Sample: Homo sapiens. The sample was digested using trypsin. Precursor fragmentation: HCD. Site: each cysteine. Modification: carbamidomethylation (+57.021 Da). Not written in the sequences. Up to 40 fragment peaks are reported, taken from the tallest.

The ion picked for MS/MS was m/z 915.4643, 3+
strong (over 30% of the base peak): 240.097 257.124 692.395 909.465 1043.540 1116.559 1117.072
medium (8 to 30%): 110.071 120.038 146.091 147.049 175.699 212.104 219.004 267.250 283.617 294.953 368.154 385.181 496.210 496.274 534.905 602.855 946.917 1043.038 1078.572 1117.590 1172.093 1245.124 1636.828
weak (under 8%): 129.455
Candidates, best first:
- QQQQFTEVADHIQLDASIPVTFTK | very likely
Modified residues: none; Elemental formula: C122H190N32O40; Monoisotopic mass: 2743.3817 Da; Mass error: -3.9 ppm; Neutral mass: 2743.371 Da; Stretches of unproven order: Q4-F5, T6-L14, D15-I18, P19-V20, T21-K24
Fragment matches: 909.465 is prec-H2O+++, 692.395 is y6, 257.124 is b2, 240.097 is b2-NH3, 368.154 is b3-NH3, 1172.093 is y21-NH3++, 496.210 is b4-NH3, 1043.038 is y19++, 1078.572 is y10, 496.274 is y4, 385.181 is b3, 110.071 is immonium H